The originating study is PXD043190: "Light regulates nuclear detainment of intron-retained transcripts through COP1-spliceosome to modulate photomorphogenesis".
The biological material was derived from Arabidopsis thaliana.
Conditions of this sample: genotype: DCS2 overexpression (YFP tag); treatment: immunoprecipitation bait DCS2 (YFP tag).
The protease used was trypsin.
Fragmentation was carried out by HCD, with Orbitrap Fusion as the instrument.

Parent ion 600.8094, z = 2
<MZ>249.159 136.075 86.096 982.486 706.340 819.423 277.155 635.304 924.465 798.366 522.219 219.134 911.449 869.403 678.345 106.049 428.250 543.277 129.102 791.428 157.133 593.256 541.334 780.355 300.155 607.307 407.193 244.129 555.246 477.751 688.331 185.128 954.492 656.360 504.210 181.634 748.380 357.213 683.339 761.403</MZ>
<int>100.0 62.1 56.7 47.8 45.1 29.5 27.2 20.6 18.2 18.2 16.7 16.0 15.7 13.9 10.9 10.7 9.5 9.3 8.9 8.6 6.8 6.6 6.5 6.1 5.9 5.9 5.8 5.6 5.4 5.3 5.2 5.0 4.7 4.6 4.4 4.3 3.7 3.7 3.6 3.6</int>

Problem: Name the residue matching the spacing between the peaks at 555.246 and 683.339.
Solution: A gap of 128.093 fits lysine (K), residue mass 128.095.

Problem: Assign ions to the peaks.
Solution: {"86.10": "immonium L/I", "106.05": "y1", "136.08": "immonium Y", "157.13": "IA-CO internal", "185.13": "IA internal", "219.13": "y2", "244.13": "DK internal", "249.16": "a2", "277.16": "b2", "300.16": "DIA internal", "357.21": "KDI internal", "407.19": "YDK internal", "428.25": "KDIA internal", "522.22": "YDKD internal", "555.25": "b4", "683.34": "b5", "761.40": "y7", "780.36": "b6-H2O", "798.37": "b6", "911.45": "b7", "924.47": "y8", "954.49": "a8", "982.49": "b8"}

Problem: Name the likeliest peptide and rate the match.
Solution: YIYDKDIAIS
Estimated probability: 0.99

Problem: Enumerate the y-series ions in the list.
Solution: y1, y2, y7 and y8.

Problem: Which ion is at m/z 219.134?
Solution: m/z 219.134 is assigned as y2, that is, the last 2 residues (IS), charge 1+.